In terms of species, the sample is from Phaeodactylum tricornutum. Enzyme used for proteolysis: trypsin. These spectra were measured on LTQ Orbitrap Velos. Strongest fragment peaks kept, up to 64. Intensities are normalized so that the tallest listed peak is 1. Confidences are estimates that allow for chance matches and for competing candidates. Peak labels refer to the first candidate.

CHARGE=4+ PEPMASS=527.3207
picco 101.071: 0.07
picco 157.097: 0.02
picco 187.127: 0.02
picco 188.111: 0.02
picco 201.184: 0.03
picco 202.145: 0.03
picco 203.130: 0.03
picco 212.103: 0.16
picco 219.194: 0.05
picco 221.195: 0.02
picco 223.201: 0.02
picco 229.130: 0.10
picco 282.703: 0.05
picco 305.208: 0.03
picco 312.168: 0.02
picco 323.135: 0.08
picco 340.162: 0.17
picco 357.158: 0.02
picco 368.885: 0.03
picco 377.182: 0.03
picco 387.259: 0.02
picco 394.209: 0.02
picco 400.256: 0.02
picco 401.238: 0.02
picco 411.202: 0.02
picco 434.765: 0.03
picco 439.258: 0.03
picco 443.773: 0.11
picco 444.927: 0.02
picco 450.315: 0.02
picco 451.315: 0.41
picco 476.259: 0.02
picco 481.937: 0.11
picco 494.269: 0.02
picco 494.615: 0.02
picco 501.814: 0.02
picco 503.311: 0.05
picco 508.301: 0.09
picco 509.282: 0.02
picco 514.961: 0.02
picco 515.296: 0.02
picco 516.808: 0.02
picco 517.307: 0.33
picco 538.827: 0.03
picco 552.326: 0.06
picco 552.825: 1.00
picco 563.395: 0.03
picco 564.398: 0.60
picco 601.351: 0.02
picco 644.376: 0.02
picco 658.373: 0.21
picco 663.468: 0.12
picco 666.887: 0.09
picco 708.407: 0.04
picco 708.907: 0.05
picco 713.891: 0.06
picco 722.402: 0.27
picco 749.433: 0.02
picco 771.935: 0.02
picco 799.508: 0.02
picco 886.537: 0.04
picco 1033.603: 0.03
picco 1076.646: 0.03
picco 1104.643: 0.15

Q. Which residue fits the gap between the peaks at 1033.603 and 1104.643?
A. The step is 71.040; alanine (A) has residue mass 71.037 and matches it.

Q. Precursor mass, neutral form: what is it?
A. Neutral mass = 4 × (m/z − 1.00728) = 2105.254 Da.

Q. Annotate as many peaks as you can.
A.
mz,ion
451.315,y1 +K[iTRAQ8plex]
564.398,y2 +I
282.703,y2++
663.468,y3 +V
501.814,y6++ +PNQ
799.508,b5
400.256,b5++
886.537,b6 +S
443.773,b6++
1033.603,b7 +F
517.307,b7++
1104.643,b8 +A
552.825,b8++
601.351,b9++ +P
658.373,b10++ +N
722.402,b11++ +Q
771.935,b12++ +V
434.765,b6-H2O++
508.301,b7-H2O++
713.891,b11-NH3++
1076.646,a8
212.103,int. PN
340.162,int. PNQ
101.071,Q immonium

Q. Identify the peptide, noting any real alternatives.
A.
  [iTRAQ8plex]-RGAPLSFAPNQVIK[iTRAQ8plex] 99%

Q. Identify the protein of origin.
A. peptidylprolyl isomerase (PHATRDRAFT_9400, B7FPT3), residues 63 to 76.

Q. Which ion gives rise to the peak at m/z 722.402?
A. The identity of the m/z 722.402 peak is b11++: the first 11 residues (RGAPLSFAPNQ), charge 2+.

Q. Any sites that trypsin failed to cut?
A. Count: 1. Location: after R1.

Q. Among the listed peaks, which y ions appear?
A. y1, y2, y3 and y6.